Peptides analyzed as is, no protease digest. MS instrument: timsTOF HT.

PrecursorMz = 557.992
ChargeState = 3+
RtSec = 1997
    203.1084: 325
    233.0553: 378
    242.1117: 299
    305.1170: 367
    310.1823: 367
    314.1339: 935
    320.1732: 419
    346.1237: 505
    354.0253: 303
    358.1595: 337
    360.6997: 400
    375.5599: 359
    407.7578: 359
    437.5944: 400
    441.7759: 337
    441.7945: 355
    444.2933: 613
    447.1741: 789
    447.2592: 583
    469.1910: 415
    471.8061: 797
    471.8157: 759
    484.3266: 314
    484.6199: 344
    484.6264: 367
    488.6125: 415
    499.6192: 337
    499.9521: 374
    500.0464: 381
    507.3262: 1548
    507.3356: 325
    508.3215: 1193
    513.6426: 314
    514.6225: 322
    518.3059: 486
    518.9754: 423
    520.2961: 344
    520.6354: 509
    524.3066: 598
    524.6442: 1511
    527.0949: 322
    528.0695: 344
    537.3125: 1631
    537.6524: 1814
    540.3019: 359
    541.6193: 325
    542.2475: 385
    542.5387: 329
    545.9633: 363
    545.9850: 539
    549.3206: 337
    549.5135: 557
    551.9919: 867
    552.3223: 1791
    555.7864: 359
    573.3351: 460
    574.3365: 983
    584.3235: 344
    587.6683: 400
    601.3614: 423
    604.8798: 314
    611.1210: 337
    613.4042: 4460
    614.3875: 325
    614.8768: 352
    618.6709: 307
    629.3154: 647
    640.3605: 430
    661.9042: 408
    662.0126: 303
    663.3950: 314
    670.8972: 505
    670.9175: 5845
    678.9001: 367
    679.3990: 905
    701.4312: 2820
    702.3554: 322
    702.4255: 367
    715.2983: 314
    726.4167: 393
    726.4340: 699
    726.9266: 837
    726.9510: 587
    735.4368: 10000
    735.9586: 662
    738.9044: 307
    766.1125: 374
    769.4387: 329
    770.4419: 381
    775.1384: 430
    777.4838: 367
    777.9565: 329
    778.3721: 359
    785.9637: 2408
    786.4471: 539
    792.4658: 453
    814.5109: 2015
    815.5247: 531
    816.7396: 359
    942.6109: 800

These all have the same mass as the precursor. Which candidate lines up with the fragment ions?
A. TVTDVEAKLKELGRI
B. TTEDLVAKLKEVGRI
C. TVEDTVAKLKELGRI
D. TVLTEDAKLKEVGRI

Select B (TTEDLVAKLKEVGRI). Matching b and y ions: 1 for A, 13 for B, 2 for C and 9 for D.

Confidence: confident, 99%
What each peak is:
444.2933 y(4)
573.3351 y(5)
701.4312 y(6)
814.5109 y(7)
407.7578 y(7)++
942.6109 y(8)
471.8061 y(8)++
507.3262 y(9)++
613.4042 y(11)++
670.9175 y(12)++
735.4368 y(13)++
785.9637 y(14)++
447.1741 b(4)
661.9042 y(12)-H2O++
726.4340 y(13)-H2O++
726.9266 y(13)-NH3++
314.1339 b(3)-H2O
542.2475 b(5)-H2O
551.9919 prec-H2O+++
552.3223 prec-NH3+++
346.1237 internal-TED
358.1595 internal-EDL